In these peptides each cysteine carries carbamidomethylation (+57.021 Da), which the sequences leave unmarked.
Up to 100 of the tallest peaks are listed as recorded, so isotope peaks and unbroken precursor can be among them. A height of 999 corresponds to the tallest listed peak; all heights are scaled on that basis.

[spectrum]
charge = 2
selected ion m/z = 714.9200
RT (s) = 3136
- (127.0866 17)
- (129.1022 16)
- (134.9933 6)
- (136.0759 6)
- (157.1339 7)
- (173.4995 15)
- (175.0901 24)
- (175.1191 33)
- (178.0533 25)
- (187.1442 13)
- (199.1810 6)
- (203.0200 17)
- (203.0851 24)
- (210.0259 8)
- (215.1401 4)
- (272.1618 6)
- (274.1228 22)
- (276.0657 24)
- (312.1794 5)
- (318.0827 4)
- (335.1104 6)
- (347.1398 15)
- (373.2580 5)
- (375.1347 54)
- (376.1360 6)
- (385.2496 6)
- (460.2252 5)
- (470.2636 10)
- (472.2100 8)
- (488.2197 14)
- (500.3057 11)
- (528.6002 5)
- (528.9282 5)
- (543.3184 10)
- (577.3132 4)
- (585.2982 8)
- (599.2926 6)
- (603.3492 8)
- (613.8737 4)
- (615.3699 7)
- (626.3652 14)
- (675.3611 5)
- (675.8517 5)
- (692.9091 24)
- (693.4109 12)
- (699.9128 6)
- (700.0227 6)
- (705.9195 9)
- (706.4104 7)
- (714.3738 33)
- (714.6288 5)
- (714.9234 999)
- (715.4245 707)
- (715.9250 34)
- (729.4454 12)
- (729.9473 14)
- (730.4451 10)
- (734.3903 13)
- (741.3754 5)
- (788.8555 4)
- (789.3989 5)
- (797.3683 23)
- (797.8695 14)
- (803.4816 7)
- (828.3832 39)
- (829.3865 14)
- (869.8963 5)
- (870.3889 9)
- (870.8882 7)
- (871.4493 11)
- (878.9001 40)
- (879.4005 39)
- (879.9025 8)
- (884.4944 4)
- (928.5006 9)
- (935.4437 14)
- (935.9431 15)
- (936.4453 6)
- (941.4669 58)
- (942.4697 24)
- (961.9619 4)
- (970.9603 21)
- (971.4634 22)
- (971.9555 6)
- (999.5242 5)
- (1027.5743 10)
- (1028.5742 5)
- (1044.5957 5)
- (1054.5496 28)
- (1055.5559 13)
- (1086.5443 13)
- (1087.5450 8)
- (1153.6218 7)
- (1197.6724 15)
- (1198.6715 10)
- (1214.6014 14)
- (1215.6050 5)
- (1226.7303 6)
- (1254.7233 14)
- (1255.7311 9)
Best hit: TIGLVYRPGSPLR, almost certain
Chemical formula: C65H109N19O17; Precursor error: +0.4 ppm; Intensity explained: 64%; Bond coverage: 6 of 12; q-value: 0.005; Stretches of unproven order: T1-I2, V5-R7, P8-S10, P11-L12
What each peak is: imm. Y = 136.0759 | y1 = 175.1191 | a2 = 187.1442 | b2 = 215.1401 | b3 = 272.1618 | b4 = 385.2496 | y6 = 626.3652 | precursor-H2O²⁺ = 705.9195 | precursor-NH3²⁺ = 706.4104 | precursor²⁺ = 714.9234 | precursor²⁺ 13C = 715.4245 | precursor²⁺ 13C2 = 715.9250 | b7 = 803.4816 | y8-NH3 = 928.5006 | b10 = 1044.5957 | y11-NH3 = 1197.6724 | y11-NH3 13C = 1198.6715 | a12 = 1226.7303 | b12 = 1254.7233 | b12 13C = 1255.7311

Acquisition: The enzyme used for digestion was trypsin. The fragmentation method was HCD.